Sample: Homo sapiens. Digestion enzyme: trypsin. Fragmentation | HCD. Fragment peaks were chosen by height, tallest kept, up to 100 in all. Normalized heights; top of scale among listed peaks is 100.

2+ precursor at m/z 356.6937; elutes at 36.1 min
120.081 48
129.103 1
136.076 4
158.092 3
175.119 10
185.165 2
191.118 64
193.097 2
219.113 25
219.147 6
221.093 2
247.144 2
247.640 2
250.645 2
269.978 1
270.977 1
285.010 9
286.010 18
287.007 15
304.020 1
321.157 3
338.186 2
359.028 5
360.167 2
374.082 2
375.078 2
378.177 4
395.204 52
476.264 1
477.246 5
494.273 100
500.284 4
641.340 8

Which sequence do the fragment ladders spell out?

The 2+ precursor at m/z 356.6937 corresponds to a neutral mass of 711.373 Da.

Start at 19.018 (water plus a proton) and follow the y series from the C-terminus:
y1 175.119: +156.101 = R
y2 338.186: +163.067 = Y
y3 395.204: +57.018 = G
y4 494.273: +99.069 = V
y5 641.340: +147.067 = F
Final y -> MH+: 71.04 = A

The peptide matched here is AFVGYR; its mass is calculated as 711.370 Da.

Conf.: high
Identified fragments: 120.08 = immonium F | 136.08 = immonium Y | 158.09 = y1-NH3 | 175.12 = y1 | 191.12 = a2 | 193.10 = GY-CO internal | 219.11 = b2 | 219.15 = FV-CO internal | 221.09 = GY internal | 247.14 = FV internal | 247.64 = y4^2+ | 321.16 = y2-NH3 | 338.19 = y2 | 378.18 = y3-NH3 | 395.20 = y3 | 476.26 = y4-H2O | 477.25 = y4-NH3 | 494.27 = y4 | 641.34 = y5